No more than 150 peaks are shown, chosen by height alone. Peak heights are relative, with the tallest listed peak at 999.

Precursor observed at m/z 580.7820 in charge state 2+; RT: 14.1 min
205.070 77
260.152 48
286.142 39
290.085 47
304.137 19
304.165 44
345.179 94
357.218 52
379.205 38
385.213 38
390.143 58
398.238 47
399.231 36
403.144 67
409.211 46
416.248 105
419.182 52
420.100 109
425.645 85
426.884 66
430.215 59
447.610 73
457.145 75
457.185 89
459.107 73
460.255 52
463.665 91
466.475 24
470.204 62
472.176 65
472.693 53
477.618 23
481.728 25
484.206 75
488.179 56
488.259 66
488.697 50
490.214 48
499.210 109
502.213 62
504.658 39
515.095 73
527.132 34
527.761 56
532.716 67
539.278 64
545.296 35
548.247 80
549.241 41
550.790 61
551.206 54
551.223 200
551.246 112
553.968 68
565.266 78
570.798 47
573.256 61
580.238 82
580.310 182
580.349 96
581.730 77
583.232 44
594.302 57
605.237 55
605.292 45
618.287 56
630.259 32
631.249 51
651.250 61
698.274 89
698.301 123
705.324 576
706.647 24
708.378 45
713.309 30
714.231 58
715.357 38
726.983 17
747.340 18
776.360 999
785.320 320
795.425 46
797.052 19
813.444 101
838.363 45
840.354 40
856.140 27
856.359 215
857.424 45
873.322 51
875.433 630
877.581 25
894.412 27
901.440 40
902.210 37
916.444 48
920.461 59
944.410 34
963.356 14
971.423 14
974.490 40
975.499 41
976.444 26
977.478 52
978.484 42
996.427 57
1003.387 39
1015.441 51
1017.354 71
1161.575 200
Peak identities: y4 416.248; y5 +E 545.296; y6 +C[+57.0215] 705.324; y7 +A 776.360; y8 +V 875.433; y9 +V 974.490; b3 +GEV 286.142; b4 +V 385.213; y4-H2O 398.238; y4-NH3 399.231; y8-H2O 857.424; b10-H2O 996.427; int. VVAC[+57.0215] 430.215; int. C[+57.0215]EPT 488.179; y9 13C 975.499
Proposed sequence: GEVVAC[+57.0215]EPTAK 99%
Mods: carbamidomethylation on C6; Chemical formula: C48H81N13O18S; Calculated mass: 1159.5543 Da; Precursor mass error: -4.2 ppm; Matched intensity: 32%; Measured neutral mass: 1159.549 Da

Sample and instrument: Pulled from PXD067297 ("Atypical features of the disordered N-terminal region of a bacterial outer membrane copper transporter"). Origin (species): Caulobacter vibrioides NA1000. The sample: strain: NA1000; medium: PYE. The protease here was trypsin. Measurements were performed with timsTOF Pro as the instrument.